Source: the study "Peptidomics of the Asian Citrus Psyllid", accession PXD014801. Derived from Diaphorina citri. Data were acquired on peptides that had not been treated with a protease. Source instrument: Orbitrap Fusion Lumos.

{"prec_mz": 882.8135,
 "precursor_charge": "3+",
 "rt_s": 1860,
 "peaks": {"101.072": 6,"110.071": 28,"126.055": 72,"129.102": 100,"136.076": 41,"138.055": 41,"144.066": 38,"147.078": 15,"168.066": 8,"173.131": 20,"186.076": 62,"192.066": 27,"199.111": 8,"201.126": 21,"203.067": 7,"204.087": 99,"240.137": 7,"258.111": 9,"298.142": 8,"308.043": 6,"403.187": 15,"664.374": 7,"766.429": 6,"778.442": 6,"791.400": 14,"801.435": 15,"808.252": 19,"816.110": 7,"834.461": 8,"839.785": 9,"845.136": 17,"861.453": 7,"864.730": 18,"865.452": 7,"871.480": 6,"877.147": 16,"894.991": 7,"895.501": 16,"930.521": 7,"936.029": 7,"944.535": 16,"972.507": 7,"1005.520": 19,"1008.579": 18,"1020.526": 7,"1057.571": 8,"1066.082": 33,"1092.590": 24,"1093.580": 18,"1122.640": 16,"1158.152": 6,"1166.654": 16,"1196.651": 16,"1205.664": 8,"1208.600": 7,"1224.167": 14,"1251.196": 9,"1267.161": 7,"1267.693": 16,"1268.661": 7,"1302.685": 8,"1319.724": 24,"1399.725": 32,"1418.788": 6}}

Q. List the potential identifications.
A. LSDSLDKVNQKVNIYKRQLQEQ (confidence 0.99)

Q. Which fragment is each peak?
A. 101.072: imm Q | 136.076: imm Y | 147.078: y1 | 173.131: a2 | 201.126: b2 | 258.111: y2-H2O | 298.142: b3-H2O | 403.187: b4 | 664.374: b12++ | 801.435: y6 | 816.110: y20+++ | 877.147: precursor-NH3+++ | 894.991: y14++ | 936.029: y15-NH3++ | 944.535: y15++ | 972.507: b9 | 1008.579: y16++ | 1057.571: y17-NH3++ | 1066.082: y17++ | 1092.590: y8 | 1122.640: y18++ | 1205.664: y9 | 1302.685: y10-NH3 | 1319.724: y10 | 1418.788: y11